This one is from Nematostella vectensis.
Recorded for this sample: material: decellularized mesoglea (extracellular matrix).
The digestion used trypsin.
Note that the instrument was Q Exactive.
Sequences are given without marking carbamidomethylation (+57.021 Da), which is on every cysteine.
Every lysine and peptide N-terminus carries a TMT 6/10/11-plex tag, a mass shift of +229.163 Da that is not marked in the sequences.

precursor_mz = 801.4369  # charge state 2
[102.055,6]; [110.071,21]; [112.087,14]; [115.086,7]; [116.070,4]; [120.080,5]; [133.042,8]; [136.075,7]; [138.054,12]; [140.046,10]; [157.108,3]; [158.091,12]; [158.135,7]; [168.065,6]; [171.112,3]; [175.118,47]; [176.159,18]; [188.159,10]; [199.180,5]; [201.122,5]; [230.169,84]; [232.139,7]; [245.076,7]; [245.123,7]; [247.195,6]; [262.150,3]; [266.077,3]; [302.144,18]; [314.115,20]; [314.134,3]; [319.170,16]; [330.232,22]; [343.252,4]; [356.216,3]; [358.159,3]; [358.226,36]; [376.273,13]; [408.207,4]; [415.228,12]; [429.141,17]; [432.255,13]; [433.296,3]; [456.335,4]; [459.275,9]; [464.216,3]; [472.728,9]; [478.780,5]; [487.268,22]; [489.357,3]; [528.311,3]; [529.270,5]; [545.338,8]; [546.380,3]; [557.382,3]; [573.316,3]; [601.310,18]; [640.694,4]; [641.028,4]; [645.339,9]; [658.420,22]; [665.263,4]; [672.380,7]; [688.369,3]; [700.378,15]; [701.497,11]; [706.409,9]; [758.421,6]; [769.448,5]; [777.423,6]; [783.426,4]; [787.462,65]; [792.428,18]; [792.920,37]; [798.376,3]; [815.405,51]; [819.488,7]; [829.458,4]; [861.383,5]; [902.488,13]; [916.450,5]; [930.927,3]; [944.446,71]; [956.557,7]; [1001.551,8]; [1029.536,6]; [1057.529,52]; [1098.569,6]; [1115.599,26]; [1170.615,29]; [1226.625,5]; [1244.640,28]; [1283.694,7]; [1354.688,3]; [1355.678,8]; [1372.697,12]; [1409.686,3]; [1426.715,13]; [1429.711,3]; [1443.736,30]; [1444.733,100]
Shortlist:
  QENVDEIIIGSR - 99%
PTMs: only the fixed ones | Calculated monoisotopic mass: 1600.8623 Da | Mass error: -1.9 ppm | Share of listed intensity explained: 63% | Bonds covered: 11 of 11 | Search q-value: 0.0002 | Source protein: UspA domain-containing protein (NEMVEDRAFT_v1g205274, A7S1B3) | Organism: Nematostella vectensis | Order not shown by the fragments: none
Fragment annotation: cleaved tag = 230.169 | b6 = 944.446 | y7 = 787.462 | b7 = 1057.529 | b5 = 815.405 | y1 = 175.118 | p-NH3(2+) = 792.920 | b1 = 358.226 | b8 = 1170.615 | y11 = 1244.640 | y10 = 1115.599 | b2 = 487.268 | a1 = 330.232 | y6 = 658.420 | p-H2O(2+) = 792.428 | y3-NH3 = 302.144 | b3 = 601.310 | y3 = 319.170 | b4 = 700.378 | immonium R-NH3 = 112.087 | y8 = 902.488 | y4 = 432.255 | y4-NH3 = 415.228 | y1-NH3 = 158.091 | a2 = 459.275 | y9 = 1001.551 | y5 = 545.338 | internal DE = 245.076 | b9 = 1283.694 | y2-NH3 = 245.123 | a4 = 672.380 | immonium E = 102.055 | y10-NH3 = 1098.569 | a7 = 1029.536 | a6 = 916.450 | y7-H2O = 769.448 | y11-H2O = 1226.625 | y2 = 262.150 | b5-NH3 = 798.376 | internal DEI = 358.159 | a3 = 573.316 | internal IG = 171.112 | y1-H2O = 157.108 | internal EII = 356.216 | y5-NH3 = 528.311